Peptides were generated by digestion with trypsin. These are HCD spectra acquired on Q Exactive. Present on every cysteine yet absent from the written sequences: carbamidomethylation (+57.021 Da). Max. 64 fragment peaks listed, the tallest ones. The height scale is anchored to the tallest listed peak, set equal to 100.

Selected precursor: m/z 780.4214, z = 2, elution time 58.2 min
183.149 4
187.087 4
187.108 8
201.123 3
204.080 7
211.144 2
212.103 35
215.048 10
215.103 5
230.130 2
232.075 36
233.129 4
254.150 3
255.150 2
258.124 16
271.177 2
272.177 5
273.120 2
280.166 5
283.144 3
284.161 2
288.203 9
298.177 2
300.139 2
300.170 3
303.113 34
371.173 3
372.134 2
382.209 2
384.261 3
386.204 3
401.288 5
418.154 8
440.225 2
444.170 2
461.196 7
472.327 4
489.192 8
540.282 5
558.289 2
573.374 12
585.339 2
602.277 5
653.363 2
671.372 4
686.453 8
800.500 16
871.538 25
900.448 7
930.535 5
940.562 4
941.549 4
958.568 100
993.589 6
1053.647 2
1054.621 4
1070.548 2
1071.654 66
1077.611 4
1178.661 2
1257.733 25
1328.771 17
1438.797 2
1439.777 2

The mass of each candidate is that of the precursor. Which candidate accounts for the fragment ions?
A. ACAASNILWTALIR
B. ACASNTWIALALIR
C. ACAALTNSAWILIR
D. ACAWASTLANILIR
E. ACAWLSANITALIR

E, namely ACAWLSANITALIR. b and y ions matched: 8 for A, 7 for B, 6 for C, 8 for D and 15 for E.

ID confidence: almost certain, 99%
Interpreted peaks: 288.203 -> y2+ | 401.288 -> y3+ | 472.327 -> y4+ | 573.374 -> y5+ | 686.453 -> y6+ | 800.500 -> y7+ | 871.538 -> y8+ | 958.568 -> y9+ | 1071.654 -> y10+ | 1257.733 -> y11+ | 1328.771 -> y12+ | 232.075 -> b2+ | 303.113 -> b3+ | 489.192 -> b4+ | 602.277 -> b5+ | 271.177 -> y2-NH3+ | 384.261 -> y3-NH3+ | 940.562 -> y9-H2O+ | 941.549 -> y9-NH3+ | 1053.647 -> y10-H2O+ | 1054.621 -> y10-NH3+ | 204.080 -> a2+ | 461.196 -> a4+ | 201.123 -> internal LS | 230.130 -> internal AW-CO | 258.124 -> internal AW | 272.177 -> internal WL-CO | 273.120 -> internal SAN | 300.170 -> internal WL | 386.204 -> internal LSAN | 418.154 -> internal CAW